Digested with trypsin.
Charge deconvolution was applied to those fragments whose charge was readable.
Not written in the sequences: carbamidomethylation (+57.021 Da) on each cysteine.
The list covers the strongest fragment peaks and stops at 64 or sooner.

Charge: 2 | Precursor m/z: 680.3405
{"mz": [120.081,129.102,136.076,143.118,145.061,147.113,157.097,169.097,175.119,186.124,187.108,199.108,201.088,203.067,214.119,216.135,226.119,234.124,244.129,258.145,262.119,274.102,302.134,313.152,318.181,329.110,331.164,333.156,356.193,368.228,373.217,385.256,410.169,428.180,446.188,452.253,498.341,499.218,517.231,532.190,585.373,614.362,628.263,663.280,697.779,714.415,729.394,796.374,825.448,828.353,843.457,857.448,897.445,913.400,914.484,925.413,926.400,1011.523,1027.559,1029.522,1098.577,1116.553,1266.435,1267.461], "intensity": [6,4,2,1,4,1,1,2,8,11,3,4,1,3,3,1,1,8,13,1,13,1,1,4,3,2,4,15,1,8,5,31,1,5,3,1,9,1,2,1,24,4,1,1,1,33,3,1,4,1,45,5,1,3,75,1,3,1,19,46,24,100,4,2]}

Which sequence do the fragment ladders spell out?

Precursor m/z = 680.3405, charge = 2+, neutral mass = 1358.666 Da.

y series, reading in from the C-terminus, initial value water plus a proton (19.018):
y1 175.119: +156.101 = R
y3 385.256: +210.137 = possibly L/I + P (order not shown)
y4 498.341: +113.085 = L/I
y5 585.373: +87.032 = S
y6 714.415: +129.042 = E
y7 843.457: +129.042 = E
y ion 1029.522: +186.065 = possibly W, or A + D, or E + G (order not shown)
y ion 1116.553: +87.031 = S
Intact peptide (MH+) less the final y ion: 243.12 = possibly D + K, or G + W, or R + S (order not shown)

b fragments, read from the N-terminus, starting with one proton (1.007):
b2 145.061: +144.054 = possibly G + S (order not shown)
b3 244.129: +99.068 = V
b4 331.164: +87.035 = S
b5 446.188: +115.024 = D
b6 517.231: +71.043 = A

That gives [144.054]VSDAEESL[210.137]R; these steps do not settle the rest. Any L could be I.

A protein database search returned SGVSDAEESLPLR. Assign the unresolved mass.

144.054 = SG (calculated 144.053)
210.137 = PL (calculated 210.137)
The peptide's calculated mass is 1358.668 Da.

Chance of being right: 0.99
Assignments:
int GV-CO	129.10
b2	145.06
int GV	157.10
int VS-H2O	169.10
y1	175.12
int VS	187.11
int AE	201.09
int SD	203.07
a3	216.14
b3-H2O	226.12
b3	244.13
int SDA	274.10
int VSD	302.13
b4-H2O	313.15
b4	331.16
y3-NH3	368.23
y3	385.26
b5-H2O	428.18
b5	446.19
y4	498.34
b6-H2O	499.22
b6	517.23
y5	585.37
b7-H2O	628.26
y6	714.42
y7-H2O	825.45
y7	843.46
y9-H2O	1011.52
y9	1029.52
y10	1116.55